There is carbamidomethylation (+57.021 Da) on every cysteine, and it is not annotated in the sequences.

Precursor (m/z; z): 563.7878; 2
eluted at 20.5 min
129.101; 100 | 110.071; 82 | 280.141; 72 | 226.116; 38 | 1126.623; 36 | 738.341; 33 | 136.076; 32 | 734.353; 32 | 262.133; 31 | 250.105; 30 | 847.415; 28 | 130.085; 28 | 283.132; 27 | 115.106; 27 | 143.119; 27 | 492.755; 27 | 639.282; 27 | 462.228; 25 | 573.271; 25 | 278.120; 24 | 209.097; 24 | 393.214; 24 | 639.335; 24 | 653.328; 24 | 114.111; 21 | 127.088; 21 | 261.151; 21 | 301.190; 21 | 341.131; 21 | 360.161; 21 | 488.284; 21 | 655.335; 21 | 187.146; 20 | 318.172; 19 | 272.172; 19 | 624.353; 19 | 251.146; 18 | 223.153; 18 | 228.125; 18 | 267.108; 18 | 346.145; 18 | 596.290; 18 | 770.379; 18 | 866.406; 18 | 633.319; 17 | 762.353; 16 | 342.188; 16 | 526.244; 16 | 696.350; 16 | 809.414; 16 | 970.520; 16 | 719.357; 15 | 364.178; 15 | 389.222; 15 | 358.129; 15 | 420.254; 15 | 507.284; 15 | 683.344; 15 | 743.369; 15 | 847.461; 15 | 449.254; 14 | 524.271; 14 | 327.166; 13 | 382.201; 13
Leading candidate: AAHLMDVAGNK (prob. 0.99)
Modified residues: none; Monoisotopic mass: 1125.5601 Da; Error: +0.9 ppm; Residues the ladder does not order: N10-K11
Explained peaks: 110.071 Imm-H, 129.101 y1-H2O, 130.085 y1-NH3, 261.151 y2, 262.133 b3-H2O, 280.141 b3, 318.172 y3, 346.145 internal MDV, 360.161 internal LMD, 389.222 y4, 488.284 y5, 492.755 y9++, 524.271 b5, 639.282 b6, 734.353 y7, 866.406 b9

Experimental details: Material from Mus musculus was analysed. Testis lysates immunoprecipitated with anti-GFP mAb magnetic beads; SDS elution, TCA precipitation, reduction/alkylation, trypsin digestion; nanoLC C18 90 min gradient on TripleTOF 5600, IDA mode. Protease for the digest: trypsin. For these measurements the instrument was TripleTOF 5600.